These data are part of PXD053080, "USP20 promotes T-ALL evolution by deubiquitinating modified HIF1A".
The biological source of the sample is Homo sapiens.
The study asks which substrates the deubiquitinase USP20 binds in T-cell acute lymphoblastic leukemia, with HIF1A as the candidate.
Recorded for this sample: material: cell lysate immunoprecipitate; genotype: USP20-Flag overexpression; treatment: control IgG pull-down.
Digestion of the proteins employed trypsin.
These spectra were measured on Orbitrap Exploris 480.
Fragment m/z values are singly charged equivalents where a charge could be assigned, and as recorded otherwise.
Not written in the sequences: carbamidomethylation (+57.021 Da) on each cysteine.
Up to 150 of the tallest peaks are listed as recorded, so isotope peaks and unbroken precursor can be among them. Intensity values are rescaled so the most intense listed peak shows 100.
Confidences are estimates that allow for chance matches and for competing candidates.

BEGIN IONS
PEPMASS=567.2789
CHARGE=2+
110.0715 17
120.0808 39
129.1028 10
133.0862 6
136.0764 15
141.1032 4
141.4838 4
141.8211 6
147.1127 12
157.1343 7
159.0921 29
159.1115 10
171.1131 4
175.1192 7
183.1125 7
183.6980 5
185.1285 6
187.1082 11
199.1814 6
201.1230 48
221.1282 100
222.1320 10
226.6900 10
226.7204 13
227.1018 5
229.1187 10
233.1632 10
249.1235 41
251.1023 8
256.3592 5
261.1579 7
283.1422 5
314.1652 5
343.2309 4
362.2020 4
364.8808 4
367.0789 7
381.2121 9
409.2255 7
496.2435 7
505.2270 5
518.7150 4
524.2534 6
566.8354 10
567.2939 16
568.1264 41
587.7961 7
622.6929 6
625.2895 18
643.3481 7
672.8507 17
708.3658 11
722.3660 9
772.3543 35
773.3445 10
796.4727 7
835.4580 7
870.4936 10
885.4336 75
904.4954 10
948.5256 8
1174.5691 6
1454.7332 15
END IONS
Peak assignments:
* 147.1127 = y(1) +K
* 381.2121 = y(3) +FS
* 496.2435 = y(4) +D
* 625.2895 = y(5) +E
* 772.3543 = y(6) +F
* 885.4336 = y(7) +L
* 249.1235 = b(2) +TF
* 362.2020 = b(3) +L
* 129.1028 = y(1)-H2O
* 221.1282 = a(2)
* 233.1632 = internal FL-CO
* 261.1579 = internal FL
* 505.2270 = internal LFED
* 120.0808 = F immonium
* 222.1320 = a(2) 13C
Top hit: TFLFEDFSK
Estimated probability: 99%
Mass error: -0.7 ppm
Matched intensity: 44%
Bonds covered: 6 of 8
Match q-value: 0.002
Precursor neutral mass: 1132.543 Da